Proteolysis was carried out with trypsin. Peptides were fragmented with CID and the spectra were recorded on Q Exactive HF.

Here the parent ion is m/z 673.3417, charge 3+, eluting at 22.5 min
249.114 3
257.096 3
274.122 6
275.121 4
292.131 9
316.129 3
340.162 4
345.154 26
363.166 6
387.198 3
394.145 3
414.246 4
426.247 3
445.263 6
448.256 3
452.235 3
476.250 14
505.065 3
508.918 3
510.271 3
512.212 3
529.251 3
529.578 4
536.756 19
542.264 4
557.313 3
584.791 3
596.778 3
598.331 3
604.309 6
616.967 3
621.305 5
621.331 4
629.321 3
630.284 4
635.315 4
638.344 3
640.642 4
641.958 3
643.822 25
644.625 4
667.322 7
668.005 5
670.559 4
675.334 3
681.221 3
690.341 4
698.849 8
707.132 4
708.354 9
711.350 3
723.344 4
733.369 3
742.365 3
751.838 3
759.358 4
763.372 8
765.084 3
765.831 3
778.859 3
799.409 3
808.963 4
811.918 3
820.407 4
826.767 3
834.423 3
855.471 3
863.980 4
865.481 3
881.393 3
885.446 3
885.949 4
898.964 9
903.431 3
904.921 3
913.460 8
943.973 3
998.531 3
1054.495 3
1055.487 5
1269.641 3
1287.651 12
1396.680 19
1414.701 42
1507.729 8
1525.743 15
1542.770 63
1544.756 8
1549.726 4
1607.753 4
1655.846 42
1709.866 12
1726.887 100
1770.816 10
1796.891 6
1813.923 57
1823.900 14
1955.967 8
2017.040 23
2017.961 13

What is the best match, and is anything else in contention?
#1 (cam)-FSALQQTLPAENTDNRR (prob. 90%)

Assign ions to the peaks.
274.12 = b(2)-18 | 292.13 = b(2) | 345.15 = b(3)-18 | 363.17 = b(3) | 445.26 = y(3) | 448.26 = a(4) | 476.25 = b(4) | 536.76 = y(9)^2+ | 584.79 = y(10)-17^2+ | 604.31 = b(5) | 635.32 = y(11)-17^2+ | 643.82 = y(11)^2+ | 698.85 = y(12)-18^2+ | 763.37 = y(13)-17^2+ | 1054.50 = y(9)-18 | 1055.49 = y(9)-17 | 1396.68 = y(12)-18 | 1414.70 = y(12) | 1525.74 = y(13)-17 | 1542.77 = y(13) | 1655.85 = y(14) | 1709.87 = y(15)-17 | 1726.89 = y(15) | 1796.89 = y(16)-17 | 1813.92 = y(16)

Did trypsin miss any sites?
1, on the C-terminal side of R16.

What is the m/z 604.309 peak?
At m/z 604.309 the ion is b(5), which denotes the first 5 residues (FSALQ), charge 1+.

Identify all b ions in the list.
b2, b3, b4 and b5.

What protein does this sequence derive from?
Eukaryotic translation initiation factor 4 gamma 1 (Eif4g1, Q6NZJ6), residues 1125 to 1141.